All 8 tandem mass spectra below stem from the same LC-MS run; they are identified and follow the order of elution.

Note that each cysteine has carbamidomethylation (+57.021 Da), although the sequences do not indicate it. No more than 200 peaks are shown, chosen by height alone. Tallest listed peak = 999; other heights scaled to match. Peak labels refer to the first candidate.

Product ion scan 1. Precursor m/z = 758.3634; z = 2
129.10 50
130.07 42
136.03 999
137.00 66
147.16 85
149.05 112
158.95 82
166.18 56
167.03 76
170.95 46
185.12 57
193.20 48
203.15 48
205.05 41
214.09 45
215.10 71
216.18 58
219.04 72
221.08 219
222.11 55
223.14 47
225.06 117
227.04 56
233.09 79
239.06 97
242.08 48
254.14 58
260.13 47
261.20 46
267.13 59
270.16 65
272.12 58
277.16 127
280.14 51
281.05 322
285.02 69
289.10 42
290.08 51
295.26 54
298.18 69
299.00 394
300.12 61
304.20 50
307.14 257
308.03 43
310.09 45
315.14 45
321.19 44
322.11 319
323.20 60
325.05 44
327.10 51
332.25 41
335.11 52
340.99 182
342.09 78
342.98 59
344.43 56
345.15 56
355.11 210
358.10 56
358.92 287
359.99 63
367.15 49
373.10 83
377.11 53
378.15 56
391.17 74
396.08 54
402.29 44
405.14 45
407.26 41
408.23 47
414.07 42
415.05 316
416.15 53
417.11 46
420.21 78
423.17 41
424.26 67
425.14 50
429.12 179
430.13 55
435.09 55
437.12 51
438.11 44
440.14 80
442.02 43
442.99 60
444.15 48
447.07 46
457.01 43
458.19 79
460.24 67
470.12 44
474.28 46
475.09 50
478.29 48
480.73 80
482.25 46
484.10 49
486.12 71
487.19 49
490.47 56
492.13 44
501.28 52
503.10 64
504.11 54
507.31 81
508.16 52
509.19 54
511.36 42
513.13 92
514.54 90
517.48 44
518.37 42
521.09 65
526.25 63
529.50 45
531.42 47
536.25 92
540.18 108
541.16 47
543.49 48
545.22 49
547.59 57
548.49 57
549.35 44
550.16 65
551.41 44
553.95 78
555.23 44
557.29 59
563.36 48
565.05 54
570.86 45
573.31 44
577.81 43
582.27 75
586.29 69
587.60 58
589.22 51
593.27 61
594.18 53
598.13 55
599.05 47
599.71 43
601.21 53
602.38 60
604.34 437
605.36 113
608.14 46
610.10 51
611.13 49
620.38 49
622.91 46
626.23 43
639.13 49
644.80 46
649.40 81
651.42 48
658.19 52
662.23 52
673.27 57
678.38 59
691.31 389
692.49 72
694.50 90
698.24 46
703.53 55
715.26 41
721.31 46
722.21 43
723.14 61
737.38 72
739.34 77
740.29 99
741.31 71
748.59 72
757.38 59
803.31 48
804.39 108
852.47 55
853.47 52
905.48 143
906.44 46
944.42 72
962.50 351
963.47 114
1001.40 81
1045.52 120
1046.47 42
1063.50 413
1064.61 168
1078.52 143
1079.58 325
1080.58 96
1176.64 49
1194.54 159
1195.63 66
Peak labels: 147.16 (y1 +K), 307.14 (y2 +C), 420.21 (y3 +I), 507.31 (y4 +S), 604.34 (y5 +P), 691.31 (y6 +S), 804.39 (y7 +I), 905.48 (y8 +T), 962.50 (y9 +G), 1063.50 (y10 +T), 1194.54 (y11 +M), 158.95 (b2 +TG), 322.11 (b3 +Y), 1045.52 (y10-H2O), 536.25 (b5-H2O), 593.27 (b6-H2O), 1078.52 (b11-H2O), 526.25 (a5), 136.03 (Y immonium), 605.36 (y5 M+1), 692.49 (y6 M+1), 906.44 (y8 M+1), 963.47 (y9 M+1), 1064.61 (y10 M+1), 1195.63 (y11 M+1)
Plausible peptides: {"TGYMTGTISPSICK": "99%"}
Share of listed intensity explained: 29%
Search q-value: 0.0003
Protein: Leucine-rich repeat-containing N-terminal plant-type domain-containing protein (A0A3Q7JMX3)
Measured neutral mass: 1514.712 Da

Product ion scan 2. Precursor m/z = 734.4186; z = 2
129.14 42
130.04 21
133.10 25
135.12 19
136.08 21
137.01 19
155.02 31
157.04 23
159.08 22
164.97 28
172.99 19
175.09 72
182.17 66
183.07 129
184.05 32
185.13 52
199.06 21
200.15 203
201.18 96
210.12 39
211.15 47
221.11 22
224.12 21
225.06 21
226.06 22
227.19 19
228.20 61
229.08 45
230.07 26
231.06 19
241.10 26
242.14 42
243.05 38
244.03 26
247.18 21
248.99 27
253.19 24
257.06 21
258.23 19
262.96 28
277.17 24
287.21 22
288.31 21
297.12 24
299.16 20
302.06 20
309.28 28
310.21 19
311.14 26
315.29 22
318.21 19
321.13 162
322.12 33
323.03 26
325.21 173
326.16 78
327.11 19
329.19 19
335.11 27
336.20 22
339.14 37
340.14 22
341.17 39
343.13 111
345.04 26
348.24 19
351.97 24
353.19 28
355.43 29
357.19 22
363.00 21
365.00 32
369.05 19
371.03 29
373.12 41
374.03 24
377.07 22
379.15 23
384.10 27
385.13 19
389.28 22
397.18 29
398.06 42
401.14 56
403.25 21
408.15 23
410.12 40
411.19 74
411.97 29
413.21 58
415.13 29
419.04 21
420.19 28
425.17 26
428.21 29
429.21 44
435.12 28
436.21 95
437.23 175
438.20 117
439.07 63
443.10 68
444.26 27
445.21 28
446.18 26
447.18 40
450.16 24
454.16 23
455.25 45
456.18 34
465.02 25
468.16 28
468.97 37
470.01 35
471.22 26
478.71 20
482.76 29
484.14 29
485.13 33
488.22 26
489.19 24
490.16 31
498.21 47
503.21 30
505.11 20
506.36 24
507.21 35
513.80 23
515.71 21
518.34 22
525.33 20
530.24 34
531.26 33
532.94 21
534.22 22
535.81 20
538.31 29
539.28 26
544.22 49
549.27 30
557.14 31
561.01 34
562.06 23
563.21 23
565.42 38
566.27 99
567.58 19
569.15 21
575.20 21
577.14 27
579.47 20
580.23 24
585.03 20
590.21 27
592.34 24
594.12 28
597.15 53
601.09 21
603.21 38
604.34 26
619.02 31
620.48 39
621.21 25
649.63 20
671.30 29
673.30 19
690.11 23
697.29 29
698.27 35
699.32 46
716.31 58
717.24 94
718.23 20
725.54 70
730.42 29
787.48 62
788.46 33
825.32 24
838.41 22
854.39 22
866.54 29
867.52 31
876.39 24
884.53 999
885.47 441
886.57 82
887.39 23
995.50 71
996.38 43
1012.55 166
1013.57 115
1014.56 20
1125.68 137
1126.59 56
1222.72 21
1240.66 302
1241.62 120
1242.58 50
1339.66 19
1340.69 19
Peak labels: 175.09 (y1 +R), 530.24 (y4 +ELL), 730.42 (y6 +SI), 787.48 (y7 +G), 884.53 (y8 +P), 1012.55 (y9 +Q), 1125.68 (y10 +L), 1240.66 (y11 +D), 228.20 (b2 +QV), 343.13 (b3 +D), 825.32 (b8), 867.52 (y8-NH3), 210.12 (b2-H2O), 211.15 (b2-NH3), 325.21 (b3-H2O), 566.27 (b5-H2O), 200.15 (a2), 428.21 (a4), 788.46 (y7 M+1), 885.47 (y8 M+1), 1013.57 (y9 M+1), 1126.59 (y10 M+1), 1241.62 (y11 M+1)
Plausible peptides: {"QVDLQPGSIELLR": "90%"}
Share of listed intensity explained: 36%
Measured neutral mass: 1466.823 Da

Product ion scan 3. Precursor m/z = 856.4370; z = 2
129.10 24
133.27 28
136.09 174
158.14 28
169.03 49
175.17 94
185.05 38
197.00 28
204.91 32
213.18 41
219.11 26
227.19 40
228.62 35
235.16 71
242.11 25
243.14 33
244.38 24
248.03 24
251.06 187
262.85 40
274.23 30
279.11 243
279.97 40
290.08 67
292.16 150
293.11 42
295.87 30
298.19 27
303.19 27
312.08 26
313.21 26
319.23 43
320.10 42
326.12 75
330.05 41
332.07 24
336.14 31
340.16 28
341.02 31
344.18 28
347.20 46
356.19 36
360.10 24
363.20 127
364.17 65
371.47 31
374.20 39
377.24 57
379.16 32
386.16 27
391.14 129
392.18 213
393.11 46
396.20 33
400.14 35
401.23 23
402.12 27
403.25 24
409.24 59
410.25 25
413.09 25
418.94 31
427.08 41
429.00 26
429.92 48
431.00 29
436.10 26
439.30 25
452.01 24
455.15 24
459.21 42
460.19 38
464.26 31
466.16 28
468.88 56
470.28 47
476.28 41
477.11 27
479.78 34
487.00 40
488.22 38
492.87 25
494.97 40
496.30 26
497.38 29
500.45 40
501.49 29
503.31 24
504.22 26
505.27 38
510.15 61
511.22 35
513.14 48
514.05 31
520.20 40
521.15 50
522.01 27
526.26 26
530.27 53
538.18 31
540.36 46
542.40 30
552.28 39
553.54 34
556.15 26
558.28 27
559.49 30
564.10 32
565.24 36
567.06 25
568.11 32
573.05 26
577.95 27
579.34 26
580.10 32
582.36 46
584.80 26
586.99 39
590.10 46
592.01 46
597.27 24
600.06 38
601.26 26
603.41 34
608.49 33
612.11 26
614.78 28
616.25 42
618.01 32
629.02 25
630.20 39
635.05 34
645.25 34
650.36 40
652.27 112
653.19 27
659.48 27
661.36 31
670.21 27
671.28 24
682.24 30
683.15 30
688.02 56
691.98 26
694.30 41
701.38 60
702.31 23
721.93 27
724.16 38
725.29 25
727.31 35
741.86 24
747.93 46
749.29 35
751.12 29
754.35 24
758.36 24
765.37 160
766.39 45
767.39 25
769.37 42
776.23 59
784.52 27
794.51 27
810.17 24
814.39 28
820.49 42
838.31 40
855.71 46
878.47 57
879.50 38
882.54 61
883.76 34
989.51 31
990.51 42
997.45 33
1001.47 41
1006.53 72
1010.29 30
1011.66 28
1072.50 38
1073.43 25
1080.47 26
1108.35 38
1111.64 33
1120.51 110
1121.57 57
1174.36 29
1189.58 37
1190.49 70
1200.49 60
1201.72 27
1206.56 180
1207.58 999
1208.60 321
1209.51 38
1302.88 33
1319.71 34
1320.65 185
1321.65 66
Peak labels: 175.17 (y1 +R), 409.24 (y3 +SF), 538.18 (y4 +E), 652.27 (y5 +N), 765.37 (y6 +I), 878.47 (y7 +I), 1006.53 (y8 +Q), 1120.51 (y9 +N), 1207.58 (y10 +S), 1320.65 (y11 +I), 279.11 (b2 +DY), 392.18 (b3 +L), 505.27 (b4 +I), 391.14 (y3-H2O), 1189.58 (y10-H2O), 374.20 (b3-H2O), 251.06 (a2), 136.09 (Y immonium), 393.11 (b3 M+1), 653.19 (y5 M+1), 766.39 (y6 M+1), 879.50 (y7 M+1), 1121.57 (y9 M+1), 1208.60 (y10 M+1), 1321.65 (y11 M+1)
Plausible peptides: {"DYLISNQIINESFR": "99%"}
Share of listed intensity explained: 35%
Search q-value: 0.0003
Measured neutral mass: 1710.859 Da

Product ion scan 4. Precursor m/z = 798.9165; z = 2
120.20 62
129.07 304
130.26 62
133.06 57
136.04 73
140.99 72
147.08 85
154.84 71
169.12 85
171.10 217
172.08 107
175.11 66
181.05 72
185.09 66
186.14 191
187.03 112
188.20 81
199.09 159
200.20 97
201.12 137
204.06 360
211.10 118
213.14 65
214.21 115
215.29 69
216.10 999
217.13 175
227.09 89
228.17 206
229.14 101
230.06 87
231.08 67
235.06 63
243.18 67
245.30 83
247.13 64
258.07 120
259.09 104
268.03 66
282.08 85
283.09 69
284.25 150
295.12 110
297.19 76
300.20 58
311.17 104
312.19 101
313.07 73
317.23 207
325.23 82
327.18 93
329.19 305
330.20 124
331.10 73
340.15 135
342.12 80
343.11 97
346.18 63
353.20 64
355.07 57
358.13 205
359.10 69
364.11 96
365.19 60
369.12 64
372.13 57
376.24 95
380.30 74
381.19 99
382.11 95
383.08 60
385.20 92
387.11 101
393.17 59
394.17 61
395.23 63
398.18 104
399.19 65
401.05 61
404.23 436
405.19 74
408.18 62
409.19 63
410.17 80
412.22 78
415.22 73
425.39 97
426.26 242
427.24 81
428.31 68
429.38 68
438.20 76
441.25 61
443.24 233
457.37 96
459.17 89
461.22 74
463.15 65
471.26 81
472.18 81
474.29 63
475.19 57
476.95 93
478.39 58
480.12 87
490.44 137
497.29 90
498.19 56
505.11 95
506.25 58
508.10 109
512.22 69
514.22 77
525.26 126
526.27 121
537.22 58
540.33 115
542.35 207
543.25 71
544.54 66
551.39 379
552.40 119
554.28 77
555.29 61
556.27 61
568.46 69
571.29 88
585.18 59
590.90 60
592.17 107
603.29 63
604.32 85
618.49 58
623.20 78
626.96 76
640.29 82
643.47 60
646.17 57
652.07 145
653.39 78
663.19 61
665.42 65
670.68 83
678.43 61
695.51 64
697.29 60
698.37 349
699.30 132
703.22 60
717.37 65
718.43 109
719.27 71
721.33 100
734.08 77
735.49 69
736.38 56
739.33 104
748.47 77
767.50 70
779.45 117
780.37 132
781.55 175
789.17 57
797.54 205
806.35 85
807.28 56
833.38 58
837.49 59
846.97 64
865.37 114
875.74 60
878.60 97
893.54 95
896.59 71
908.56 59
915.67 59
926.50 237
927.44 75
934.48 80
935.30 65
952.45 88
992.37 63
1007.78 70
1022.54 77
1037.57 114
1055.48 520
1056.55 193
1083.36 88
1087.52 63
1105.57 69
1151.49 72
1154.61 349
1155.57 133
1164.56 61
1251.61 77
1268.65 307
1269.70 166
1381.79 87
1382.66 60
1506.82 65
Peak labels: 147.08 (y1 +K), 204.06 (y2 +G), 317.23 (y3 +I), 404.23 (y4 +S), 551.39 (y5 +F), 698.37 (y6 +F), 926.50 (y8 +EV), 1055.48 (y9 +E), 1154.61 (y10 +V), 1268.65 (y11 +N), 1381.79 (y12 +L), 216.10 (b2 +TN), 329.19 (b3 +L), 443.24 (b4 +N), 542.35 (b5 +V), 129.07 (y1-H2O), 186.14 (y2-H2O), 300.20 (y3-NH3), 779.45 (y7-H2O), 908.56 (y8-H2O), 1037.57 (y9-H2O), 1251.61 (y11-NH3), 199.09 (b2-NH3), 311.17 (b3-H2O), 426.26 (b4-NH3), 525.26 (b5-NH3), 653.39 (b6-H2O), 415.22 (a4), 514.22 (a5), 405.19 (y4 M+1), 427.24 (b4-NH3 M+1), 543.25 (b5 M+1), 552.40 (y5 M+1), 699.30 (y6 M+1), 927.44 (y8 M+1), 1056.55 (y9 M+1), 1155.57 (y10 M+1), 1269.70 (y11 M+1), 1382.66 (y12 M+1)
Plausible peptides: {"TNLNVEEVFFSIGK": "99%"}
Share of listed intensity explained: 37%
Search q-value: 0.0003
Protein: GTP-binding protein (ypt2, A0A3Q7FZ41)
Measured neutral mass: 1595.818 Da

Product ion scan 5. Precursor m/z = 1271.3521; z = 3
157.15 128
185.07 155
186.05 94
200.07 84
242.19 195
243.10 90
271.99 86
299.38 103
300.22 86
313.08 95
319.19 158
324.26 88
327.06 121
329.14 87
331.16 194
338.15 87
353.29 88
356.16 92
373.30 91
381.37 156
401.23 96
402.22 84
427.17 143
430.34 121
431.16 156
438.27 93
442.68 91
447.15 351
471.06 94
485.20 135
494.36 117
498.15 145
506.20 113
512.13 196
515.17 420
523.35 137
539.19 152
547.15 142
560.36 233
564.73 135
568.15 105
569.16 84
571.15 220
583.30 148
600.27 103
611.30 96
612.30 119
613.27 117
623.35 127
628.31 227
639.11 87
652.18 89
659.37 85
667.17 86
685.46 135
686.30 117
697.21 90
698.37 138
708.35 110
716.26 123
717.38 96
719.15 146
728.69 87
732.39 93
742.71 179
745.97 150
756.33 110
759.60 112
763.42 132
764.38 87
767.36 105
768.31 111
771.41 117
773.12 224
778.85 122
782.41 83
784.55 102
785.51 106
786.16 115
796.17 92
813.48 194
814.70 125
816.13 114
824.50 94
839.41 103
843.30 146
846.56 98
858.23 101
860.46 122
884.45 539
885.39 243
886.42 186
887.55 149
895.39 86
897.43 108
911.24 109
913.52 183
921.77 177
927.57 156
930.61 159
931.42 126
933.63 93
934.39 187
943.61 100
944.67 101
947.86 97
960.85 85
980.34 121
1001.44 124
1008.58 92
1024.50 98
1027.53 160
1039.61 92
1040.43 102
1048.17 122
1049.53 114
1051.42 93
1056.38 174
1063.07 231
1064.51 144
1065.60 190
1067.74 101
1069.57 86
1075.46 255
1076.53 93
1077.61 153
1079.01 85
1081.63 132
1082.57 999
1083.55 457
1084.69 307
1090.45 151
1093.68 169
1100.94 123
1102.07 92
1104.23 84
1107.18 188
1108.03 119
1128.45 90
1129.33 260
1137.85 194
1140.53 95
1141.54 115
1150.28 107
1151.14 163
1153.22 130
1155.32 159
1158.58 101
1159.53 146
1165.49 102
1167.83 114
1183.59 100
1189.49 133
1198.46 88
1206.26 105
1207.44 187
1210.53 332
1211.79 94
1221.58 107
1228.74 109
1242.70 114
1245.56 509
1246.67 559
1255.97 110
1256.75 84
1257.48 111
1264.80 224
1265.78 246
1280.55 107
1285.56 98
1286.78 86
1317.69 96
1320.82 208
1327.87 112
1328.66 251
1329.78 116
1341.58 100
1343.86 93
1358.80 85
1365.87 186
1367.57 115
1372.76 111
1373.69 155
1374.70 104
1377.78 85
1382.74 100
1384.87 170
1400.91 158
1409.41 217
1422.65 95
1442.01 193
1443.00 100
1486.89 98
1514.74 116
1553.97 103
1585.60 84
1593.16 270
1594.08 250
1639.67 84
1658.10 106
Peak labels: 319.19 (y3 +GDK), 447.15 (y4 +Q), 560.36 (y5 +I), 659.37 (y6 +V), 884.45 (y8 +PQ), 1082.57 (y10 +PT), 1245.56 (y11 +Y), 1373.69 (y12 +K), 1486.89 (y13 +L), 1093.68 (y20(2+)), 1150.28 (y21(2+) +L), 1384.87 (y25(2+)), 185.07 (b2 +AI), 401.23 (b4 +TD), 515.17 (b5 +N), 628.31 (b6 +I), 1107.18 (b21(2+)), 1365.87 (b25(2+)), 1064.51 (y10-H2O), 498.15 (b5-NH3), 611.30 (b6-NH3), 1140.53 (b11-NH3), 157.15 (a2), 885.39 (y8 M+1), 1083.55 (y10 M+1), 1374.70 (y12 M+1)
Plausible peptides: {"AITDNISSEILKDILQTDGQGLLKYPTPQVIQGDK": "99%"}
Share of listed intensity explained: 22%
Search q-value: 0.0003
Measured neutral mass: 3811.034 Da

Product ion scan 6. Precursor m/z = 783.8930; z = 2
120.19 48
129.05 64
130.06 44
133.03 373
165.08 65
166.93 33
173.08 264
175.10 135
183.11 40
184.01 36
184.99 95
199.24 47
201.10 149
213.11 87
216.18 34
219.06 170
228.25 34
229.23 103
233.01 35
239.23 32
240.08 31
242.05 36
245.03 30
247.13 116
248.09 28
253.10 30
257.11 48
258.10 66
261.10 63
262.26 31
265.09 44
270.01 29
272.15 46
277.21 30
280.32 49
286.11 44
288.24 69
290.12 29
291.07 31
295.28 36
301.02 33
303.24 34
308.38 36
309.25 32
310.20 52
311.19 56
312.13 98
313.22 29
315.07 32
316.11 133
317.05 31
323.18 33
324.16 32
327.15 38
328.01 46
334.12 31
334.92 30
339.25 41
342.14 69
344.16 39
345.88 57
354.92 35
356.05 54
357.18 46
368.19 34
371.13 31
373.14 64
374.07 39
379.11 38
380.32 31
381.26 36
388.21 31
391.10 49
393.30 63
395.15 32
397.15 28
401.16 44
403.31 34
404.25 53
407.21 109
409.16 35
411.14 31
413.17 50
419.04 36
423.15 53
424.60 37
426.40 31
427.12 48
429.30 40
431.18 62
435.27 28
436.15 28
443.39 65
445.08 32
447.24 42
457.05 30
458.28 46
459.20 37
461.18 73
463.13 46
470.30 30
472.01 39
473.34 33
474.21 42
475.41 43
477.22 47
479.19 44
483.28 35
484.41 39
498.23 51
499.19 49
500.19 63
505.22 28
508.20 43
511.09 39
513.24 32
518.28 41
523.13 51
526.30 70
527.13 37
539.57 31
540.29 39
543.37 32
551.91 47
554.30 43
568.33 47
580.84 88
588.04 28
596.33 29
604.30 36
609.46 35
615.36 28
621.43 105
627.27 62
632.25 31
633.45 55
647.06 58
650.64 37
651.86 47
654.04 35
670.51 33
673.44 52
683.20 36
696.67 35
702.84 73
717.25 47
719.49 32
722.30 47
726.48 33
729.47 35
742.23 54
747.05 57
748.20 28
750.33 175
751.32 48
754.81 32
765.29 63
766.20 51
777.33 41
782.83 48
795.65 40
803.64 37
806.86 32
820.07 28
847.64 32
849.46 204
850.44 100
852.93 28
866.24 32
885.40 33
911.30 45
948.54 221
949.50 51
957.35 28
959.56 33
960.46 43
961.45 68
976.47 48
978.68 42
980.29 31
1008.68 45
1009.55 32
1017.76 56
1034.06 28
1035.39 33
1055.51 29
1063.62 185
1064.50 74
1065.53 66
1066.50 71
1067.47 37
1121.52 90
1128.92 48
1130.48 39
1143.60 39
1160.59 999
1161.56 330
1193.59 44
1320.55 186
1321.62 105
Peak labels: 175.10 (y1 +R), 288.24 (y2 +L), 435.27 (y3 +F), 621.43 (y4 +W), 750.33 (y5 +E), 849.46 (y6 +V), 948.54 (y7 +V), 1063.62 (y8 +D), 1160.59 (y9 +P), 580.84 (y9(2+)), 1320.55 (y10 +C), 247.13 (b2 +VF), 407.21 (b3 +C), 229.23 (b2-H2O), 219.06 (a2), 751.32 (y5 M+1), 850.44 (y6 M+1), 949.50 (y7 M+1), 1064.50 (y8 M+1), 1161.56 (y9 M+1), 1321.62 (y10 M+1)
Plausible peptides: {"VFCPDVVEWFLR": "99%"}
Share of listed intensity explained: 30%
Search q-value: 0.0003
Protein: Uncharacterized protein (LOC101262295, A0A3Q7FMU9)
Measured neutral mass: 1565.771 Da

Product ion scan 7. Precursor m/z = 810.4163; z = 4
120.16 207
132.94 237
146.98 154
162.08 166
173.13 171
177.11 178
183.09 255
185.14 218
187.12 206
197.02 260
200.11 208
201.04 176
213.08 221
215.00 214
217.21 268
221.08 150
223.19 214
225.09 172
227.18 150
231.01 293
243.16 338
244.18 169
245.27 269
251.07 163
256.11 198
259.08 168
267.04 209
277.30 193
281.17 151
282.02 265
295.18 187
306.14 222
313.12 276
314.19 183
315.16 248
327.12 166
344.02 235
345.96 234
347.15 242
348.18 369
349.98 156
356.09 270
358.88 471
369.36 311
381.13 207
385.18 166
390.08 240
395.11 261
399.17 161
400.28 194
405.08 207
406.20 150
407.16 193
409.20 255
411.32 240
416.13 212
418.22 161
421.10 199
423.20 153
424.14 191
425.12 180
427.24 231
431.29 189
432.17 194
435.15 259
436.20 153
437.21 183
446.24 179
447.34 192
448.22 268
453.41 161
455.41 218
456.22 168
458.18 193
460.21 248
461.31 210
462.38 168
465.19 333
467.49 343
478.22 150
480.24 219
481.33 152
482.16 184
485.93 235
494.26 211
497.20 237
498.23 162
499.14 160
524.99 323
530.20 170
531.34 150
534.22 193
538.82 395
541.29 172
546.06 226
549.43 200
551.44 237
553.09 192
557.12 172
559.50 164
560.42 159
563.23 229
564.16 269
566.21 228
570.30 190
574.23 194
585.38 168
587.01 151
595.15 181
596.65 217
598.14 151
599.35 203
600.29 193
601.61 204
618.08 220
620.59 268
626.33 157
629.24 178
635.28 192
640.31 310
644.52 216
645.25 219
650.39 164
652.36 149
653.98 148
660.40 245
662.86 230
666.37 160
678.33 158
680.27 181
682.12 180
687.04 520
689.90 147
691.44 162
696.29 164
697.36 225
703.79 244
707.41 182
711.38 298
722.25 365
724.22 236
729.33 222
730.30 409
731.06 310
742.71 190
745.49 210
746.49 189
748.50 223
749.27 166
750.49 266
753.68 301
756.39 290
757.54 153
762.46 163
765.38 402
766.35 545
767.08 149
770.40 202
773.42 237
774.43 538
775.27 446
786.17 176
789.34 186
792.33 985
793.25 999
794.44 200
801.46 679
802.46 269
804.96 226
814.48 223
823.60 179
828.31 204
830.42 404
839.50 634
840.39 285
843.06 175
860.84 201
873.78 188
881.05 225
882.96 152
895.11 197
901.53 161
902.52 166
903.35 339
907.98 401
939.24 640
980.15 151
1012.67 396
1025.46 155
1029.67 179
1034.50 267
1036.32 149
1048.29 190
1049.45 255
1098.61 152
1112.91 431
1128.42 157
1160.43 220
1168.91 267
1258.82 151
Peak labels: 729.33 (y6), 830.42 (y7 +T), 901.53 (y8 +A), 1029.67 (y9 +K), 687.04 (y12(2+) +DLD), 766.35 (y14(2+) +AS), 839.50 (y15(2+) +F), 903.35 (y16(2+) +Q), 939.24 (y17(2+) +A), 1012.67 (y18(2+) +F), 1112.91 (y20(2+) +EA), 243.16 (b2 +LE), 427.24 (b4 +LA), 773.42 (b7 +QFA), 902.52 (b8 +E), 1048.29 (y19(2+) or b19(2+)), 120.16 (F immonium)
Plausible peptides: {"LELAQFAELEAFAQFASDLDKATQNQLAR": "99%"}
Share of listed intensity explained: 12%
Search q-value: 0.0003
Protein: ATP synthase subunit alpha, chloroplastic (atpA, Q2MIB5)
Measured neutral mass: 3237.636 Da

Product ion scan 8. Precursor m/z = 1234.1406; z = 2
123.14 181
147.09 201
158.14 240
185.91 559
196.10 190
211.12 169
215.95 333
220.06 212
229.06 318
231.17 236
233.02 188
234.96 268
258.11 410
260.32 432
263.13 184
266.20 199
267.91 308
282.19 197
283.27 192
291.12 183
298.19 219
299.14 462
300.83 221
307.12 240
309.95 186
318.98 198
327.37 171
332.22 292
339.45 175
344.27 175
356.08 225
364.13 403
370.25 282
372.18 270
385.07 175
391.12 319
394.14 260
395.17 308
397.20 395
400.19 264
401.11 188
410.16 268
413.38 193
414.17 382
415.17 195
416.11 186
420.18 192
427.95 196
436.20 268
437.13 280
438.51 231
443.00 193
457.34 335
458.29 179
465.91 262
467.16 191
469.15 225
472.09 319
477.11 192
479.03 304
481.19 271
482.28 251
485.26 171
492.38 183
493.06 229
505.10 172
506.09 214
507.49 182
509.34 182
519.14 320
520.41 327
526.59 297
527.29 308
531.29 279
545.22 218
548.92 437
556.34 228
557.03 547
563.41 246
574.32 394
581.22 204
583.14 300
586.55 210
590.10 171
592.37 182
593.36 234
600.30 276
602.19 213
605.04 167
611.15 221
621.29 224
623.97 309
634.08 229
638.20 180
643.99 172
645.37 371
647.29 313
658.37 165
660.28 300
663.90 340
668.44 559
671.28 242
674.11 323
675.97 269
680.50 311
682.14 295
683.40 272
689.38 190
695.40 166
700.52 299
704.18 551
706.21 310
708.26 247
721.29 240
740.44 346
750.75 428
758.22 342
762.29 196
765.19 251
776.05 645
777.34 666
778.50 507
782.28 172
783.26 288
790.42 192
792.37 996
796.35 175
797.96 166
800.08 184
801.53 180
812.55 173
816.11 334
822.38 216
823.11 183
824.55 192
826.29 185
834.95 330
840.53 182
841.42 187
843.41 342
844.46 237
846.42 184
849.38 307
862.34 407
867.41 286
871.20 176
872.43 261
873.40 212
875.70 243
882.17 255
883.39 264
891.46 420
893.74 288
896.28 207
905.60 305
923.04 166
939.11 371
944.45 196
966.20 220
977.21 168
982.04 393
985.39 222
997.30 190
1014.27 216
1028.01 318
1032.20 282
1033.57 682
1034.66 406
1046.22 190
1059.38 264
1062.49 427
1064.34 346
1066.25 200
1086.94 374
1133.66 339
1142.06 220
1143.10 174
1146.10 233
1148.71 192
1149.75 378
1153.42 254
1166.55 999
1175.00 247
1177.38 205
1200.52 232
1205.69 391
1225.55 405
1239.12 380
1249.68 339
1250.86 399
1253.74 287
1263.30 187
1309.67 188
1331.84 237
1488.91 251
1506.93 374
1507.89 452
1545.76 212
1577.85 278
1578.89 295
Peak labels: 147.09 (y1 +K), 332.22 (y3 +GQ), 645.37 (y6 +EAL), 792.37 (y7 +F), 905.60 (y8 +I), 1033.57 (y9 +K), 1148.71 (y10 +D), 1249.68 (y11 +T), 1506.93 (y14 +GSL), 1577.85 (y15 +A), 185.91 (b2 +NA), 299.14 (b3 +L), 414.17 (b4 +D), 777.34 (b7 +FTD), 282.19 (b3-NH3), 872.43 (b8-H2O), 944.45 (b9-NH3), 1200.52 (b12-H2O), 1545.76 (b15-NH3), 158.14 (a2), 1034.66 (y9 M+1), 1578.89 (y15 M+1)
Plausible peptides: {"NALDFTDLAGSLTDKIFEALGQK": "99%"}
Share of listed intensity explained: 15%
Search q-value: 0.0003
Protein: Linoleate 9S-lipoxygenase A (LOX1.1, P38415)
Measured neutral mass: 2466.267 Da

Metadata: Taxon: Solanum lycopersicum. Plastoglobules were isolated from chloroplasts of mature green tomato fruit and chromoplasts of ripe red fruit. Their proteomes were compared to test whether chromoplast plastoglobules act as a carotenoid biosynthesis platform. Two independent biological replicates were analysed per plastid type. Plastoglobules isolated by sucrose gradient flotation, acetone precipitated, miST digestion with LysC/trypsin, SCX cleanup, nanoLC-MS/MS on Orbitrap Exploris 480. Sample conditions: strain: Micro-Tom; material: fruit plastoglobules. The digestion used trypsin. The experiment used Orbitrap Exploris 480 as its mass spectrometer. Fragment masses are of low resolution, good to about 0.5 m/z.